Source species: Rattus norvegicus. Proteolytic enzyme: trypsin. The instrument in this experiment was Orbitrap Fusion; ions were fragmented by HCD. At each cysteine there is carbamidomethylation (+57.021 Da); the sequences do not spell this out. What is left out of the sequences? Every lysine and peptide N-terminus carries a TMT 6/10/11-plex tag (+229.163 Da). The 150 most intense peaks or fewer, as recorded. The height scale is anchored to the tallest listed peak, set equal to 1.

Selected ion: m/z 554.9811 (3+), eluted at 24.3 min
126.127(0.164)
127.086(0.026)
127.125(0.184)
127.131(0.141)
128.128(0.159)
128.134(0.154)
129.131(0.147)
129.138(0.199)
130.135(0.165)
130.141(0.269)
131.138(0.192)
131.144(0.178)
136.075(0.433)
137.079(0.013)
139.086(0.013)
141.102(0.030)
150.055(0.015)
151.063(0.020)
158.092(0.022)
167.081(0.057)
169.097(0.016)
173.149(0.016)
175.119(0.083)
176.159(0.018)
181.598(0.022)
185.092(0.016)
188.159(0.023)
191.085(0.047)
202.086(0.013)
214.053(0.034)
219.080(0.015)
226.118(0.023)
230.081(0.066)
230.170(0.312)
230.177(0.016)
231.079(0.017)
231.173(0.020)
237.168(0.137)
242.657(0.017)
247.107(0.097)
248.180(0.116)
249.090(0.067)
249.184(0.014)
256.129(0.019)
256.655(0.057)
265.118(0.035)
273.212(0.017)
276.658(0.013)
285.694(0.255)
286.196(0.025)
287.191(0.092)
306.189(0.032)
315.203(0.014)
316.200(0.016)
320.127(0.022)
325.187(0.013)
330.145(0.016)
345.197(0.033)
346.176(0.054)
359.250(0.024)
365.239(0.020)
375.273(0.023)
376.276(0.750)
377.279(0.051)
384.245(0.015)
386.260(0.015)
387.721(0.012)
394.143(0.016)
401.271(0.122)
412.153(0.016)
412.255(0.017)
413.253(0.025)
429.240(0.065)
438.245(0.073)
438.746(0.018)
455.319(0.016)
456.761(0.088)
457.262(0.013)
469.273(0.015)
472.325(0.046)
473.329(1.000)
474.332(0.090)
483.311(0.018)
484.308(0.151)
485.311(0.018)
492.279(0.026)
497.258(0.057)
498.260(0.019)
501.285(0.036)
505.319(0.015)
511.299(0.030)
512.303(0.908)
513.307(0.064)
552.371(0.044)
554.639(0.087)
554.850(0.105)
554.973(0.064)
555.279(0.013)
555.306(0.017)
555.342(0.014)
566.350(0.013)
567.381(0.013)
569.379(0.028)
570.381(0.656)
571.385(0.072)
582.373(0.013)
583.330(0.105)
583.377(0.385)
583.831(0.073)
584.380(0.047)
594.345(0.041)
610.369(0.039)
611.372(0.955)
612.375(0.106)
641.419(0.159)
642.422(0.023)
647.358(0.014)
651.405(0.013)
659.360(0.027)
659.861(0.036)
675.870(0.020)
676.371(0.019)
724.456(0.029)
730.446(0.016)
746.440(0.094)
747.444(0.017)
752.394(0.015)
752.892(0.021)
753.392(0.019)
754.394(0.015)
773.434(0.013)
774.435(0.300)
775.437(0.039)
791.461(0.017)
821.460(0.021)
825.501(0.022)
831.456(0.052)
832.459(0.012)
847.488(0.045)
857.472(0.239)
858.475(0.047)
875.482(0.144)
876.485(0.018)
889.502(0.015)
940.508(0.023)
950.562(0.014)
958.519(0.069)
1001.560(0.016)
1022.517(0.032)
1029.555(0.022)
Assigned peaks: reporter ion = 126.127; reporter ion = 127.125; reporter ion = 127.131; reporter ion = 128.128; reporter ion = 128.134; reporter ion = 129.131; reporter ion = 129.138; reporter ion = 130.135; reporter ion = 130.141; reporter ion = 131.138; reporter ion = 131.144; imm Y = 136.075; imm Y M+1 = 137.079; internal AP-CO = 141.102; internal AP = 169.097; internal M[Oxidation]A-CO = 191.085; internal M[Oxidation]A = 219.080; internal PQ = 226.118; whole tag = 230.170; internal TM[Oxidation]-H2O = 231.079; whole tag M+1 = 231.173; y2^2+ = 237.168; internal YT-H2O = 247.107; internal TM[Oxidation] = 249.090; internal YT = 265.118; y3^2+ = 285.694; y3^2+ M+1 = 286.196; b1 = 287.191; internal TM[Oxidation]A = 320.127; internal PQV = 325.187; y1-NH3 = 359.250; y1 = 376.276; y1 M+1 = 377.279; b2 = 384.245; internal YTM[Oxidation]-H2O = 394.143; internal YTM[Oxidation] = 412.153; y2-H2O = 455.319; y2 = 473.329; y2 M+1 = 474.332; a3 = 484.308; a3 M+1 = 485.311; b3 = 512.303; b3 M+1 = 513.307; y3-H2O = 552.371; y3 = 570.381; y3 M+1 = 571.385; a4 = 583.377; a4 M+1 = 584.380; b4-NH3 = 594.345; b4 = 611.372; b4 M+1 = 612.375; y4 = 641.419; y4 M+1 = 642.422; y5-CH4SO = 724.456; a5 = 746.440; a5 M+1 = 747.444; b5 = 774.435; b5 M+1 = 775.437; y6-CH4SO = 825.501; a6 = 847.488; b6-H2O = 857.472; b6-H2O M+1 = 858.475; b6 = 875.482; b6 M+1 = 876.485; y6 = 889.502; b7-CH4SO = 958.519; b7 = 1022.517; b8-CH4SO = 1029.555
Suggested sequence: GPQVYTM[Oxidation]APPK
Match confidence: almost certain
Other candidates: n/a
Elemental formula: C70[13C]8H125N15[15N]2O20S
Precursor mass error: -0.1 ppm
Cleavages seen: 10 of 10
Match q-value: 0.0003
Precursor neutral mass: 1661.921 Da